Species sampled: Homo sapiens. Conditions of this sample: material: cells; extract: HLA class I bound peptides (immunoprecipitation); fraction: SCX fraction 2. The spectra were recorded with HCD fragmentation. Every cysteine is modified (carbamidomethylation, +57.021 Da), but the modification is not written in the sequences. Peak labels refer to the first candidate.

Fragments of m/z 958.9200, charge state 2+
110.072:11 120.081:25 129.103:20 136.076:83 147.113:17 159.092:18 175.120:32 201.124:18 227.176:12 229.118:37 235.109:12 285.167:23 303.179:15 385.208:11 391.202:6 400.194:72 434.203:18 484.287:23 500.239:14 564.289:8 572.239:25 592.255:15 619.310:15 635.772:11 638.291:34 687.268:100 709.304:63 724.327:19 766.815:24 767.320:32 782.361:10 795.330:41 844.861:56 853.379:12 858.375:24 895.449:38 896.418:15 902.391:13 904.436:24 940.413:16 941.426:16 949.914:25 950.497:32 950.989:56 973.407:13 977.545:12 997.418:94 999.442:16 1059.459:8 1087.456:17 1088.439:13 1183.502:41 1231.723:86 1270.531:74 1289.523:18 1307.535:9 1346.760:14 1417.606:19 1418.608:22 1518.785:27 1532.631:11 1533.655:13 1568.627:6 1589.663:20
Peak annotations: 147.113 [y1 +K], 564.289 [y4 +CTR], 724.327 [y5 +C], 853.379 [y6 +E], 940.413 [y7 +S], 997.418 [y8 +G], 1183.502 [y9 +W], 592.255 [y9^2], 1270.531 [y10 +S], 635.772 [y10^2], 1417.606 [y11 +F], 709.304 [y11^2], 1532.631 [y12 +N(deam)], 766.815 [y12^2], 1589.663 [y13 +G], 795.330 [y13^2], 844.861 [y14^2 +V], 902.391 [y15^2 +D], 229.118 [b2 +LD], 385.208 [b4 +VG], 500.239 [b5 +N(deam)], 129.103 [y1-18], 201.124 [a2], 949.914 [p-18^2], 235.109 [internal FS], 120.081 [imm F], 159.092 [imm W], 767.320 [y12^2 iso1], 1418.608 [y11 iso1]
Possible sequences:
1. LDVGN(deam)FSWGSECCTRK - confident
Formula: C80H121N23O28S2
Intensity explained: 46%
Bonds covered: 13 of 15
Organism: Homo sapiens
Neutral mass: 1915.825 Da
Residues whose order the peaks leave open: C13-R15